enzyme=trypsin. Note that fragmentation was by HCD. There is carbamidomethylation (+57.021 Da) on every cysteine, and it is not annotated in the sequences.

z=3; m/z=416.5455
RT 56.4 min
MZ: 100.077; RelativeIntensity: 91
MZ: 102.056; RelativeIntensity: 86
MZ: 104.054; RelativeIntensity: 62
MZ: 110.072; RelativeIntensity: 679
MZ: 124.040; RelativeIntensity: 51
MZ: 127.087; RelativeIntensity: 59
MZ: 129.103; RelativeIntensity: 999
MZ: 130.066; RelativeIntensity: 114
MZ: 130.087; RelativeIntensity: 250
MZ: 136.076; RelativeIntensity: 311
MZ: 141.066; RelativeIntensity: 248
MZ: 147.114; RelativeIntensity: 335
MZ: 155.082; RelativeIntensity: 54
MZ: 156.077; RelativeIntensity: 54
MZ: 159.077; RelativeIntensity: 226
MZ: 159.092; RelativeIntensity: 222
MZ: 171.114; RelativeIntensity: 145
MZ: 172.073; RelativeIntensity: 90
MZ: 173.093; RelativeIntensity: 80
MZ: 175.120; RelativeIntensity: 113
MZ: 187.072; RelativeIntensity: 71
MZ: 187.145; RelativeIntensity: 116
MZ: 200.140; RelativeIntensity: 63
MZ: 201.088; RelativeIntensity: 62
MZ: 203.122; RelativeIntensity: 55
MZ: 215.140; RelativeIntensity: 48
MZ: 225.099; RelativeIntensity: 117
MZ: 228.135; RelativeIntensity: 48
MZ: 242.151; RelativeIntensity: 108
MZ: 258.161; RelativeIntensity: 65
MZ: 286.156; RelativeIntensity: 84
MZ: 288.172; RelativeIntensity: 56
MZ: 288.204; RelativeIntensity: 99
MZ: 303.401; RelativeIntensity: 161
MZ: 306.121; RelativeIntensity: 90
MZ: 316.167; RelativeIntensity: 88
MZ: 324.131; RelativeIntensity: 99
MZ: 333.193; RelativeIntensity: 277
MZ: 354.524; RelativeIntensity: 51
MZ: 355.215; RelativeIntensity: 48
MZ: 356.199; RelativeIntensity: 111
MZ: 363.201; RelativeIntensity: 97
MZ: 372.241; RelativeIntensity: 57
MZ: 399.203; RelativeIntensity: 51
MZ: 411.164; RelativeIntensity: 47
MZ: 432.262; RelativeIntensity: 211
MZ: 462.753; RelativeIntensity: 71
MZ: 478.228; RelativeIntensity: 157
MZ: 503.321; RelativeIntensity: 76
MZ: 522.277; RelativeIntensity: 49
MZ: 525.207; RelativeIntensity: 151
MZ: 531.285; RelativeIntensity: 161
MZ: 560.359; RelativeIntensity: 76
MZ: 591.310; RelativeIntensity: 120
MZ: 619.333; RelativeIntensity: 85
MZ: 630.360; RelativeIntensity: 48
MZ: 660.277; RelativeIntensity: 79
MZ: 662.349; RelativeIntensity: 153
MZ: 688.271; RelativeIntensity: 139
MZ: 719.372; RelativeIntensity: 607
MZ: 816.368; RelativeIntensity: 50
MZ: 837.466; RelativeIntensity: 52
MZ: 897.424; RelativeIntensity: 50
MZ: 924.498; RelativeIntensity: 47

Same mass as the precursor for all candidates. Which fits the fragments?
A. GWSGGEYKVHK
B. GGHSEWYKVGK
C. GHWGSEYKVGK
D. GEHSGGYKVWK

Choice D, GEHSGGYKVWK. Compare the matched b and y ions: 1 for A, 1 for B, 1 for C and 14 for D.

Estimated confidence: 99%
Ion assignments: 147.114 (y1), 333.193 (y2), 432.262 (y3), 560.359 (y4), 837.466 (y7), 924.498 (y8), 462.753 (y8^2+), 531.285 (y9^2+), 354.524 (y9^3+), 187.072 (b2), 324.131 (b3), 411.164 (b4), 525.207 (b6), 688.271 (b7), 816.368 (b8), 129.103 (y1-18), 130.087 (y1-17), 316.167 (y2-17), 522.277 (y9-18^2+), 306.121 (b3-18), 897.424 (b9-18), 159.077 (a2), 660.277 (a7), 225.099 (HS internal), 258.161 (VW-28 internal), 286.156 (VW internal), 102.056 (imm(E)), 110.072 (imm(H)), 136.076 (imm(Y)), 159.092 (imm(W))